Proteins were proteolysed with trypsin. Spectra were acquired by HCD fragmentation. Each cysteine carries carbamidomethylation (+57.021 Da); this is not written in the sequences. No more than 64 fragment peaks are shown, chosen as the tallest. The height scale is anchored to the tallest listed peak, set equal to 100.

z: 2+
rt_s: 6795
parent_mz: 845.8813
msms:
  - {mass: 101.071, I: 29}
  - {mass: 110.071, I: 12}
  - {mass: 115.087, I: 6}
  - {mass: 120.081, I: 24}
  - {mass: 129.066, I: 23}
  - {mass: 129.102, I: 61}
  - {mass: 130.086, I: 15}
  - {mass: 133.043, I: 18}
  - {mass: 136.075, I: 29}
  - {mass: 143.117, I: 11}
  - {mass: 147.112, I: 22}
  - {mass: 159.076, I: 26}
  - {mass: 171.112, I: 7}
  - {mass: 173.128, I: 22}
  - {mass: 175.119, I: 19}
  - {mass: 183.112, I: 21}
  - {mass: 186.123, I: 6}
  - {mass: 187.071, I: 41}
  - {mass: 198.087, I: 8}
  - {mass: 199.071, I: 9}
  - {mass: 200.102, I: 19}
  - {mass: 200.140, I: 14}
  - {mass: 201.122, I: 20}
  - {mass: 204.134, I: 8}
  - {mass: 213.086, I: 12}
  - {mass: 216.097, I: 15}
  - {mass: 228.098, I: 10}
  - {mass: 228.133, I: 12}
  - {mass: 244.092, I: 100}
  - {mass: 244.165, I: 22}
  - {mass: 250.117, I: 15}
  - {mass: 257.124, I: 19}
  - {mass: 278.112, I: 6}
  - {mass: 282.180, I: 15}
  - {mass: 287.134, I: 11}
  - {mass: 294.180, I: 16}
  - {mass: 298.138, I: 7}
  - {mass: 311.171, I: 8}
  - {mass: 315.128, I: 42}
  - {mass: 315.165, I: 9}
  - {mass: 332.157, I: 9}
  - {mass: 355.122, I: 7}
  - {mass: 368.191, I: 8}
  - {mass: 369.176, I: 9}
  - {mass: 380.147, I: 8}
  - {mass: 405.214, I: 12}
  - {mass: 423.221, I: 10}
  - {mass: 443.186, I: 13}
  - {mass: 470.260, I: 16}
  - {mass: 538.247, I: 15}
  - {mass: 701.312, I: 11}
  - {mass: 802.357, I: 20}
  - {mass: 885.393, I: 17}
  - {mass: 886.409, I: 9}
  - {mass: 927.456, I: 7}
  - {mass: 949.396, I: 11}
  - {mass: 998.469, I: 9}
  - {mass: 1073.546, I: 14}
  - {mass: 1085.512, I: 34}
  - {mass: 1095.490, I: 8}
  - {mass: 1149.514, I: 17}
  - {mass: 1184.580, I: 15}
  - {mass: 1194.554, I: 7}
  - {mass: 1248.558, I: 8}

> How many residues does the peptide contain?
15 residues.

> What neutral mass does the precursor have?
1689.748 Da, where the mass equals 2 times (m/z − 1.00728).

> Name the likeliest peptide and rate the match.
DAGAQVSIM(+15.99)TYDEFK (confidence 99%)

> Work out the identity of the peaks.
101.071 Q immonium | 120.081 F immonium | 129.066 int(AG) | 129.102 y1-H2O | 130.086 y1-NH3 | 136.075 Y immonium | 147.112 y1 | 159.076 a2 | 173.128 int(SI-CO) | 183.112 int(SI-H2O) | 187.071 b2 | 200.102 int(AQ) | 200.140 int(QV-CO) | 201.122 int(SI) | 216.097 a3 | 228.133 int(QV) | 244.092 b3 | 257.124 int(GAQ) | 287.134 a4 | 294.180 y2 | 315.128 b4 | 315.165 int(QVS) | 380.147 int(TYD) | 405.214 y3-H2O | 423.221 y3 | 443.186 b5 | 538.247 y4 | 701.312 y5 | 802.357 y6 | 885.393 y7-CH4SO | 949.396 y7 | 1085.512 y9-CH4SO | 1149.514 y9 | 1184.580 y10-CH4SO

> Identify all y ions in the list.
y1, y2, y3, y4, y5, y6, y7 and y9.